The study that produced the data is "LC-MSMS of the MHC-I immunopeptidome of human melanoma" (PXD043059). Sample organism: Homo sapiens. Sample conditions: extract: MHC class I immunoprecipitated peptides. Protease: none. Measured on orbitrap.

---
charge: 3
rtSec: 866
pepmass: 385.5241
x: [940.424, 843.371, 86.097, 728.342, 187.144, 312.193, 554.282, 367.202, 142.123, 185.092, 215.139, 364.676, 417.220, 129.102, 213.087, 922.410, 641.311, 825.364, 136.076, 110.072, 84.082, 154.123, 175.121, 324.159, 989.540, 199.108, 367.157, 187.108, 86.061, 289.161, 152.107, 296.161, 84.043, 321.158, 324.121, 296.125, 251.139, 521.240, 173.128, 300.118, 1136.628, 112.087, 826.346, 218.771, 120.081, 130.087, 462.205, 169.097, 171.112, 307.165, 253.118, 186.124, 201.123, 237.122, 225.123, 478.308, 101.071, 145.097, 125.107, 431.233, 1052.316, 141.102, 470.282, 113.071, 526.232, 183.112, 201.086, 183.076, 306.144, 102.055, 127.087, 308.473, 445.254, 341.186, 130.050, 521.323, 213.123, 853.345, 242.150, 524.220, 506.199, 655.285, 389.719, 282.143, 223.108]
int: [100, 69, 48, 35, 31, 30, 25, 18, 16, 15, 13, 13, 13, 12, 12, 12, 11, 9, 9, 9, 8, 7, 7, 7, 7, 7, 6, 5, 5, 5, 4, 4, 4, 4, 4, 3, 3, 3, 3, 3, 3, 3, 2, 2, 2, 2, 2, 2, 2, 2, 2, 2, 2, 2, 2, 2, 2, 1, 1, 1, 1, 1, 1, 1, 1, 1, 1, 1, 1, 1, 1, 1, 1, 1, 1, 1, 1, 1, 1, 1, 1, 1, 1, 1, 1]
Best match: ITPDSSHQNR (firm, 99%)
Precursor error: +2.5 ppm
Share of listed intensity explained: 73%
Bond coverage: 9 of 9
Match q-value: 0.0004
Species: Homo sapiens
Observed mass: 1153.550 Da
Residues whose order the peaks leave open: none
Fragment assignments:
- immonium Q-NH3, 84.043
- immonium L/I, 86.097
- immonium Q, 101.071
- immonium H, 110.072
- immonium R-NH3, 112.087
- internal TP-CO, 171.112
- y(1), 175.121
- internal PD-CO, 185.092
- a(2), 187.144
- internal TP, 199.108
- internal PD, 213.087
- b(2), 215.139
- y(2), 289.161
- internal PDS, 300.118
- b(3), 312.193
- y(5)^2, 321.158
- y(6)^2, 364.676
- y(3), 417.220
- y(8)-NH3^2, 462.205
- y(9)^2, 521.240
- y(4), 554.282
- y(5), 641.311
- y(6), 728.342
- y(7)-H2O, 825.364
- y(7)-NH3, 826.346
- y(7), 843.371
- y(8)-H2O, 922.410
- y(8), 940.424